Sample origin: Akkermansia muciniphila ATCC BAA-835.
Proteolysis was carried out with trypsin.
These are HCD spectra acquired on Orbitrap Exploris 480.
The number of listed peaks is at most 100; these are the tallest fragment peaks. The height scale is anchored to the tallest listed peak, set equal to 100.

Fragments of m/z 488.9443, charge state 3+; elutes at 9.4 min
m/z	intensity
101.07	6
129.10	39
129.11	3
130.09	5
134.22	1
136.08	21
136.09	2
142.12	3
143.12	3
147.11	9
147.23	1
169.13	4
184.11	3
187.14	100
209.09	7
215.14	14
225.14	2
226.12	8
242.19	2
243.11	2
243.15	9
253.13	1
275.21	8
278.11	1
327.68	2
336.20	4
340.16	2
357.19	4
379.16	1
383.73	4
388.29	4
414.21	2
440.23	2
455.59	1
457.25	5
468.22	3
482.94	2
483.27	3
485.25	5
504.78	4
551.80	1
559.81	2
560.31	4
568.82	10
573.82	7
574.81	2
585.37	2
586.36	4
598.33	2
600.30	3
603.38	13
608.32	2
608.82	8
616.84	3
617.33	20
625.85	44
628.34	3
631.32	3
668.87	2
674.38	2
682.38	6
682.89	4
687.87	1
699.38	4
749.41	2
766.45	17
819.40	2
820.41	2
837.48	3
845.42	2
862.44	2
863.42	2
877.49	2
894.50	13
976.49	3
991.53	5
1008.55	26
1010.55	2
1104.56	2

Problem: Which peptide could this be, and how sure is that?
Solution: TINKNGAYNTLKK [0.99]

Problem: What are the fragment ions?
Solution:
129.10  y1-H2O
130.09  y1-NH3
136.08  Y immonium
147.11  y1
187.14  a2
215.14  b2
242.19  int(LK)
243.15  int(NK)
275.21  y2
278.11  int(YN)
357.19  int(NKN)
379.16  int(YNT)
383.73  y6 2+
388.29  y3
414.21  int(NKNG)
482.94  precursor-H2O 3+
483.27  precursor-NH3 3+
504.78  y9 2+
560.31  y10-NH3 2+
568.82  y10 2+
586.36  y5-NH3
603.38  y5
616.84  y11-H2O 2+
617.33  y11-NH3 2+
625.85  y11 2+
628.34  b6
699.38  b7
749.41  y6-NH3
766.45  y6
837.48  y7
845.42  b8-NH3
862.44  b8
894.50  y8
976.49  b9
991.53  y9-NH3
1008.55  y9

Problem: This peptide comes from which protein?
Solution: Large ribosomal subunit protein bL28 (rpmB, B2URC9), residues 71 to 83.

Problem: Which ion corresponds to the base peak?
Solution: Ion a2 is the peak at m/z 187.14: the first 2 residues (TI), charge 1+, minus CO.

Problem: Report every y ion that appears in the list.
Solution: y1, y2, y3, y5, y6, y7, y8, y9, y10 and y11.